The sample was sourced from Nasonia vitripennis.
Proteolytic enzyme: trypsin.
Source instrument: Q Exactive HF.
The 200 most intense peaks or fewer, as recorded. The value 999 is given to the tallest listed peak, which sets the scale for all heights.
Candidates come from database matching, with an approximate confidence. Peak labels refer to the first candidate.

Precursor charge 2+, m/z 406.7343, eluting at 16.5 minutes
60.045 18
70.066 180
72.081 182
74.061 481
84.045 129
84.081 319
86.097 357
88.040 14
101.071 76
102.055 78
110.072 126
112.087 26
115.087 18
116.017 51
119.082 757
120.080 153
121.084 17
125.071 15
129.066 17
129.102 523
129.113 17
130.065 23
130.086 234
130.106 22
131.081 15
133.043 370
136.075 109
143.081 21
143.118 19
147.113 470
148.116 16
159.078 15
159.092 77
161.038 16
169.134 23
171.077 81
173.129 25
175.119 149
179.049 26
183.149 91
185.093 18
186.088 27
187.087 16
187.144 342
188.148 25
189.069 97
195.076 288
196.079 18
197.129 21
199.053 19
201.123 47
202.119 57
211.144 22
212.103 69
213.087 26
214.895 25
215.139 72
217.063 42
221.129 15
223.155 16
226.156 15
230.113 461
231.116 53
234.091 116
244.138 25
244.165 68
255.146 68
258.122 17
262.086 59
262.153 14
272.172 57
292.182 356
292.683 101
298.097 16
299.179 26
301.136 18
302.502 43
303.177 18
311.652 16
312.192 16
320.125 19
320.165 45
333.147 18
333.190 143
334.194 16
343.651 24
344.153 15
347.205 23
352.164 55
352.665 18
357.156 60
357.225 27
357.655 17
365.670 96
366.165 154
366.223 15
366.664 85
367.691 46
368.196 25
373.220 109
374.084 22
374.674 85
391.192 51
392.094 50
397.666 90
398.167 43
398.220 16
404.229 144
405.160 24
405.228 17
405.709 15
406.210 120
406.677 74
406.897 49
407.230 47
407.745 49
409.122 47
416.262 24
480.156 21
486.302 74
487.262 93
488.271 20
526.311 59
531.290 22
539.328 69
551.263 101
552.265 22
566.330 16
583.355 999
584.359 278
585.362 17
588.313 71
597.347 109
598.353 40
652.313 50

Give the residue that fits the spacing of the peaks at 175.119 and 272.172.
The residue mass of proline (P) is 97.053, which matches the gap of 97.053.

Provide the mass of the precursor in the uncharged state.
It is 811.454 Da, since (m/z − 1.00728) × 2 gives that value.

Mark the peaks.
175.119 → y1 +R
272.172 → y2 +P
373.220 → y3 +T
486.302 → y4 +I
583.355 → y5 +P
292.182 → y5++
230.113 → b2 +TQ
255.146 → y2-NH3
566.330 → y5-NH3
347.205 → y6-H2O++
212.103 → b2-H2O
213.087 → b2-NH3
74.061 → a1
202.119 → a2
398.220 → p-NH3++
312.192 → int. PIT
70.066 → immonium P
84.045 → immonium Q-NH3
86.097 → immonium L/I
101.071 → immonium Q
112.087 → immonium R-NH3
129.113 → immonium R
231.116 → b2 isotope
292.683 → y5++ isotope
584.359 → y5 isotope
585.362 → y5 2nd isotope

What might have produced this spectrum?
#1 TQPITPR, probability 0.98

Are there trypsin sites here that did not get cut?
The peptide contains none.

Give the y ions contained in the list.
y1, y2, y3, y4 and y5.